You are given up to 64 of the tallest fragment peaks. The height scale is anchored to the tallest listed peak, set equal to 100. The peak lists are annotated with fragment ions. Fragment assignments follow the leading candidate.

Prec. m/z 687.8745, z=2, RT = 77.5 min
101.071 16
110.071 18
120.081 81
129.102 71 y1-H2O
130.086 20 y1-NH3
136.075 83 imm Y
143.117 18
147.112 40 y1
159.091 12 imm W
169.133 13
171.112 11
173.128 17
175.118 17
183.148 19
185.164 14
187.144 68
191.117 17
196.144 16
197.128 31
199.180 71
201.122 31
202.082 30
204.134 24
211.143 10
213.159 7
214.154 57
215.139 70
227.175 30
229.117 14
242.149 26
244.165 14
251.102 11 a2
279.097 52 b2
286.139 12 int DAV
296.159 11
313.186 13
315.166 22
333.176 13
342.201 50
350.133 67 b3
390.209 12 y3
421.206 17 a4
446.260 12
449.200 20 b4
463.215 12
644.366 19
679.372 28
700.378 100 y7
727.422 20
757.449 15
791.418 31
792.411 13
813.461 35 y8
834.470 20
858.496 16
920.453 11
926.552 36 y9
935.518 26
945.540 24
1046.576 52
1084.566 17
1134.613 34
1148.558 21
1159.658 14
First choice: YDAVILPGGVGWK, 0.99
Calculated mass: 1373.7343 Da
Error: +0.1 ppm
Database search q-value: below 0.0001
Species: Nasonia vitripennis
Precursor neutral mass: 1373.734 Da
Likely co-fragmented peptide: QIAQTFGALLEGK, 2+, precursor 688.38. Ions: y2 204.134, b2 242.149, b3 313.186, y3 333.176, y4 446.260, y8 834.470, y9 935.518, y11 1134.613

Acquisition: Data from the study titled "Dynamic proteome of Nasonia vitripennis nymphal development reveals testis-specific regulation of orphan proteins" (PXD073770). Species sampled: Nasonia vitripennis. The digestion used trypsin. Data were collected on Q Exactive HF.